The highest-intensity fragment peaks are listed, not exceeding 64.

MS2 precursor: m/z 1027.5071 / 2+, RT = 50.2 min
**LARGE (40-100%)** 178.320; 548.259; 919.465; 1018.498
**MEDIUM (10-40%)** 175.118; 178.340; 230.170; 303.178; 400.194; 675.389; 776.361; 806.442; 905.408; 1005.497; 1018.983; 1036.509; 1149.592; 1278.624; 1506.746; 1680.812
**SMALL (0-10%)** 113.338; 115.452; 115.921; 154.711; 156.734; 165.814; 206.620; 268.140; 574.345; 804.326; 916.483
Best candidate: TDK(+229.16)TMTELEIDMNQR, very strong, 99%
Theoretical neutral mass: 2053.0023 Da
Precursor error: -1.3 ppm
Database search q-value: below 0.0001
Species: Homo sapiens
Observed mass: 2053.000 Da
Order taken from the database: T1-D2, T6-E7, I10-D11, M12-N13
Fragment assignments:
- 175.118: y1+
- 230.170: cleaved tag
- 303.178: y2+
- 400.194: y3-NH3+
- 548.259: y4+
- 574.345: b3+
- 675.389: b4+
- 776.361: y6+
- 806.442: b5+
- 905.408: y7+
- 919.465: y13++
- 1018.498: y8+
- 1018.983: prec-NH3++
- 1036.509: b7+
- 1149.592: b8+
- 1278.624: b9+
- 1506.746: b11+

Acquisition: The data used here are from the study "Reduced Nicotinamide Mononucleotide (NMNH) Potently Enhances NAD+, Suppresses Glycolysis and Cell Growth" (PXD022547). Taxon: Homo sapiens. Recorded for this sample: material: cultured cells. Enzyme: trypsin. Instrument used: Orbitrap Fusion Lumos. Fragmentation used: HCD.